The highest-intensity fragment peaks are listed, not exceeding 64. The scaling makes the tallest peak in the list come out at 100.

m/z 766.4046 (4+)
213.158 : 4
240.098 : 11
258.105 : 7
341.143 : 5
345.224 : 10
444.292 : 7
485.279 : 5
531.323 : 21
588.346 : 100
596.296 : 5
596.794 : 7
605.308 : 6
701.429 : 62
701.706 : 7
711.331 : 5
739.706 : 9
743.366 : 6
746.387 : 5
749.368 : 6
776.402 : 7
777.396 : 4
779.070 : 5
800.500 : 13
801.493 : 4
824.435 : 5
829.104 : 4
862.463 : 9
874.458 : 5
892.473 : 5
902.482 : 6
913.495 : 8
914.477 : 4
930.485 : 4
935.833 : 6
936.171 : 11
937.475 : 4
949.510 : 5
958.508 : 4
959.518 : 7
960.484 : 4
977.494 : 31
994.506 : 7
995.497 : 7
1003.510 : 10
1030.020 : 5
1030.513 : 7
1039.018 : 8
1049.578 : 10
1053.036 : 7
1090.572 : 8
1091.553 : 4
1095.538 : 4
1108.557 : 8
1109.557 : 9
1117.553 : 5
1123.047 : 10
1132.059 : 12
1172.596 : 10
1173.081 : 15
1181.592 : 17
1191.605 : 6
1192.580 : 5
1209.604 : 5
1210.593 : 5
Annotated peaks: 213.158 [int. VI], 240.098 [b2-H2O], 258.105 [b2], 341.143 [b3-H2O], 345.224 [y3], 444.292 [y4], 485.279 [y9-NH3++], 531.323 [y5], 588.346 [y6], 605.308 [b10-NH3++], 701.429 [y7], 711.331 [b6-H2O], 800.500 [y8], 874.458 [b14++], 935.833 [y24+++], 936.171 [y24+++ isotope], 1030.020 [b17-H2O++], 1030.513 [b17-NH3++], 1039.018 [b17++], 1095.538 [b9-H2O], 1123.047 [b18-H2O++], 1132.059 [b18++], 1172.596 [b19-H2O++], 1173.081 [b19-NH3++], 1181.592 [b19++], 1209.604 [b10-NH3]
Top candidate: EQTEQILRDIQQHKEEAWVIGSVVAR (highly likely, 90%)
Modified residues: none; Formula: C133H216N40O43; Precursor mass error: -1.7 ppm; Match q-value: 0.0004; From protein: Trifunctional purine biosynthetic protein adenosine-3 (GART, P22102); Taxon: Homo sapiens; Measured neutral mass: 3061.589 Da
Probable second peptide in the scan: IITHPNFNGNTLDNDIM[Oxidation]LIK [z=3] - 862.463 [y7], 977.494 [y8], 994.506 [b9], 1108.557 [b10]

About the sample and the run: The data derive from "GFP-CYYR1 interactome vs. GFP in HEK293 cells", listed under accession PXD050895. Derived from Homo sapiens. Sample details: strain: HEK293; material: cell lysate; extract: GFP-Trap affinity pull-down. Peptides were produced with trypsin as the protease. Instrument: Q Exactive HF-X (fragmentation by HCD).